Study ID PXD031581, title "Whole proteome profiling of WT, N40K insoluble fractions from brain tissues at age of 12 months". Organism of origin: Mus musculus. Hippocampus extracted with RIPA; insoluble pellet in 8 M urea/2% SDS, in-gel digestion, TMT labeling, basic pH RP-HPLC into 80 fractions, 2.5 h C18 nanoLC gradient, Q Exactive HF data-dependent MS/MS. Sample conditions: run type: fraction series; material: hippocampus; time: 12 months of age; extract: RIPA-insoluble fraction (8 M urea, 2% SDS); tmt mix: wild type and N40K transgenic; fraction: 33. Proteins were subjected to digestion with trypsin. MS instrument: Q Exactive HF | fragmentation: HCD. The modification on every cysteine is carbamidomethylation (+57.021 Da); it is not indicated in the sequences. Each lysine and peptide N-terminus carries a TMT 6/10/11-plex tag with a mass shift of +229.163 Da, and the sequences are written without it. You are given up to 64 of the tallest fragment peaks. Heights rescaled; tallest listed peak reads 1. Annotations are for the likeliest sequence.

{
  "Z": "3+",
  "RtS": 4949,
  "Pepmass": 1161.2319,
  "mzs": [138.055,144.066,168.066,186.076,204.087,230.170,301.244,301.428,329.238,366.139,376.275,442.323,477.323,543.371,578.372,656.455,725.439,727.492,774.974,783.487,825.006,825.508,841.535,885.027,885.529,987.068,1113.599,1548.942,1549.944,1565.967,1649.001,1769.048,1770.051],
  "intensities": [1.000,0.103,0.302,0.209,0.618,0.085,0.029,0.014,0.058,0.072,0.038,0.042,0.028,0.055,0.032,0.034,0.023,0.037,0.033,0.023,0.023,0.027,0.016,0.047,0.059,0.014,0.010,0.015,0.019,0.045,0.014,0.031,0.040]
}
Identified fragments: 138.06 -> HexNAc fragment, 144.07 -> HexNAc fragment, 168.07 -> HexNAc-2H2O, 186.08 -> HexNAc-H2O, 204.09 -> HexNAc, 230.17 -> intact tag, 301.24 -> a1, 329.24 -> b1, 366.14 -> HexHexNAc, 376.28 -> y1, 442.32 -> b2, 477.32 -> y2, 543.37 -> b3, 578.37 -> y3, 656.46 -> b4, 725.44 -> y4, 727.49 -> b5, 783.49 -> Y0^2, 841.54 -> b6, 885.03 -> Y1^2, 885.53 -> Y1^2 M+1, 1565.97 -> Y0, 1769.05 -> Y1, 1770.05 -> Y1 M+1
Candidate peptides:
* VLTLANFTTK with an N-glycan of about 1915 Da, composition not settled, taking the precursor as the M+1 isotope peak	0.90